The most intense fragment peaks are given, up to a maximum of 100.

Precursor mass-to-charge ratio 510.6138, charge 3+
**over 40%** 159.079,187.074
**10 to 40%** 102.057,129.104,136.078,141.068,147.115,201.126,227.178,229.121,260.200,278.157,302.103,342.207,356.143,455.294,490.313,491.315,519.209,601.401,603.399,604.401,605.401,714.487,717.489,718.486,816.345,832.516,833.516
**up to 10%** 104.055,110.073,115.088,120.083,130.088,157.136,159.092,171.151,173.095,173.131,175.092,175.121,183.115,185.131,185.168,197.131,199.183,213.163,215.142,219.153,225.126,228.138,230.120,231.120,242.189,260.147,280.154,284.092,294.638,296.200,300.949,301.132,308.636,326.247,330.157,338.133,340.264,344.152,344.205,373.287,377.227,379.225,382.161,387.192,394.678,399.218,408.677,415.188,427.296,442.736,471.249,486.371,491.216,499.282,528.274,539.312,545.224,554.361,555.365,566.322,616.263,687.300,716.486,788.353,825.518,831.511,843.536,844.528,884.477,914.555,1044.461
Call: SMHYPAEIDLILK
Chance of being right: 99%
Theoretical neutral mass: 1528.7960 Da | Intensity explained: 33% | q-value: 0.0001 | From protein: DUF402 family protein (BTBSAS_260002, A0A1D2KWV4) | Position in protein: 130-142 | Stretches of unproven order: S1-H3
Fragment annotation: y1 +K = 147.12, y2 +L = 260.20, y3 +I = 373.29, y4 +L = 486.37, y5 +D = 601.40, y6 +I = 714.49, y7 +E = 843.54, b3 +SMH = 356.14, b4 +Y = 519.21, b5 +P = 616.26, b5++ = 308.64, b6 +A = 687.30, b6++ = 344.15, b7 +E = 816.35, b7++ = 408.68, b9 +ID = 1044.46, y1-H2O = 129.10, y1-NH3 = 130.09, y2-H2O = 242.19, y7-H2O = 825.52, b3-H2O = 338.13, a4 = 491.22, a7 = 788.35, internal LIL = 340.26, internal IDL = 342.21, internal IDLI = 455.29, internal EIDL = 471.25, immonium E = 102.06, immonium M = 104.06, immonium H = 110.07, immonium Y = 136.08

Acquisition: Conditions of this sample: material: bacterial cells; medium: meat simulation medium; time: exponential growth phase. The enzyme used for digestion was trypsin. Fragmentation by HCD; spectra measured on Q Exactive HF-X.